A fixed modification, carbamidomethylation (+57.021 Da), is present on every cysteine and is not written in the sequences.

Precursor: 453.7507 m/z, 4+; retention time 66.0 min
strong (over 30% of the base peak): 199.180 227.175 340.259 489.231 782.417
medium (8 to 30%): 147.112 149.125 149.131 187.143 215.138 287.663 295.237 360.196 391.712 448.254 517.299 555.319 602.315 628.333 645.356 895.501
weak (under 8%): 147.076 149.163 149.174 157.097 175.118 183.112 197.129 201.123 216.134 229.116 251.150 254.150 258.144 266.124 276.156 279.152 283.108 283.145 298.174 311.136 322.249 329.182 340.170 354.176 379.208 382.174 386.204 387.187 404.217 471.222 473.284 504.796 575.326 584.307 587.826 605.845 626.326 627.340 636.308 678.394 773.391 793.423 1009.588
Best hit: SSKGELTTLIHQLQEK
Conf.: almost certain
Elemental formula: C78H134N22O27; Calculated monoisotopic mass: 1810.9789 Da; Error: -2.9 ppm; Backbone bonds with an ion: 11 of 15; Measured neutral mass: 1810.974 Da
Assigned peaks: a2 (147.076), y1 (147.112), y2-H2O (258.144), y2 (276.156), internal IHQ (379.208), y3-H2O (386.204), y3-NH3 (387.187), y6++ (391.712), y3 (404.217), y7++ (448.254), b5-H2O (471.222), b5 (489.231), y8++ (504.796), y4 (517.299), y9++ (555.319), b6-H2O (584.307), b6 (602.315), y10++ (605.845), y5-NH3 (628.333), y5 (645.356), y6 (782.417), y7 (895.501)

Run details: Sample from Homo sapiens. Sample conditions: material: retinal pigment epithelium, organelle-enriched fraction; clinical group: no AMD (Minnesota Grading System stage 1). Protease: trypsin. Data were collected on Orbitrap Fusion Lumos.